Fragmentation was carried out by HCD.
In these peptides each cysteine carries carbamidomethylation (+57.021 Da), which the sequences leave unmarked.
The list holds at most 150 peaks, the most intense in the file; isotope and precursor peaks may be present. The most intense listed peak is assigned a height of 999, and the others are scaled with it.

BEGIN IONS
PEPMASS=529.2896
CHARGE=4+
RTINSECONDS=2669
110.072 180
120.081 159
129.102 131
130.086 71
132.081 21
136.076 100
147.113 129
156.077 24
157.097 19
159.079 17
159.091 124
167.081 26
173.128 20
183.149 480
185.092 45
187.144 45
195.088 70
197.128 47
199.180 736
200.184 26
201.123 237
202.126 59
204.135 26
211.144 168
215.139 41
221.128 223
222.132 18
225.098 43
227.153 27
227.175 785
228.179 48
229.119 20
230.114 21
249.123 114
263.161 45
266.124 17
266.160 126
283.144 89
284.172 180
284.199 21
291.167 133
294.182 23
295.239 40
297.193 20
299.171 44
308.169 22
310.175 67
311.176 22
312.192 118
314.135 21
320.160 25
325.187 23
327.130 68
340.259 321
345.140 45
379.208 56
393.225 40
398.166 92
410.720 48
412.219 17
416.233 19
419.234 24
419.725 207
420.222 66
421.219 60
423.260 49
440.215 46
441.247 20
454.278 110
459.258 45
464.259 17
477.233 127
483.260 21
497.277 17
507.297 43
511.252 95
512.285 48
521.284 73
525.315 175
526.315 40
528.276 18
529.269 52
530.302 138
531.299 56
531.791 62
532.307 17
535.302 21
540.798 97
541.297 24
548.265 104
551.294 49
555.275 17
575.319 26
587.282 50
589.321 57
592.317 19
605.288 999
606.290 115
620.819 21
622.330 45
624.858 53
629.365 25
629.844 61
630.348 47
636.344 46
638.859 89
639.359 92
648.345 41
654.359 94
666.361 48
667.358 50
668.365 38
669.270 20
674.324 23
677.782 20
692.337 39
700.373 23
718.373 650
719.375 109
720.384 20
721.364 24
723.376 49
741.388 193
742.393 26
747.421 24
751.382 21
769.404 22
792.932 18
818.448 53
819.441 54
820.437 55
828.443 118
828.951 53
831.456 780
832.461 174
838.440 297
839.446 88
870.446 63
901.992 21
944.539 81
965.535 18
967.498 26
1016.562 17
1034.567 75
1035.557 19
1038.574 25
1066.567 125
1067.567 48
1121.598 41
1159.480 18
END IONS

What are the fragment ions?
y1 +K 147.11 | y2 +H 284.17 | y4 +GI 454.28 | y5 +A 525.32 | y5²⁺ 263.16 | y6 +E 654.36 | y7 +S 741.39 | y8 +P 838.44 | y8²⁺ 419.73 | y10 +PV 1034.57 | y11 +S 1121.60 | y15²⁺ 792.93 | y16²⁺ +A 828.44 | b2 +PI 211.14 | b3 +T 312.19 | b4 +F 459.26 | b6 +AV 629.37 | b9²⁺ +QVH 497.28 | b10²⁺ +S 540.80 | b11²⁺ +P 589.32 | b12²⁺ +V 638.86 | y1-H2O 129.10 | y1-NH3 130.09 | y2-H2O 266.16 | y6-H2O 636.34 | y7-H2O 723.38 | y8-H2O 820.44 | y8-H2O²⁺ 410.72 | y10-H2O 1016.56 | y12-H2O²⁺ 620.82 | y16-H2O²⁺ 819.44 | b3-H2O 294.18 | b4-H2O 441.25 | b5-H2O 512.29 | b10-H2O²⁺ 531.79 | b12-H2O²⁺ 629.84 | a2 183.15 | a3 284.20 | AVQ internal 299.17 | GIH internal 308.17 | PSE internal 314.14 | TFA internal 320.16 | SEAG internal 345.14 | AGIH internal 379.21 | VHSP internal 421.22 | VQVH internal 464.26 | PSEAGI internal 555.28 | immonium H 110.07 | immonium F 120.08 | y8²⁺ iso1 420.22 | y5 iso1 526.32 | b10²⁺ iso1 541.30 | b12-H2O²⁺ iso1 630.35 | b12²⁺ iso1 639.36 | y7 iso1 742.39 | y16²⁺ iso1 828.95 | y8 iso1 839.45

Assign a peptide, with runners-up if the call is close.
PITFAVQVHSPVPSEAGIHK
Probability correct: 99%

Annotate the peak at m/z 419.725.
The peak at m/z 419.725 belongs to y8²⁺, i.e. the last 8 residues (PSEAGIHK), charge 2+.

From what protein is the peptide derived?
Interactor protein for cytohesin exchange factors 1 (IPCEF1, Q8WWN9), residues 237 to 256 (shared; other genes: 1).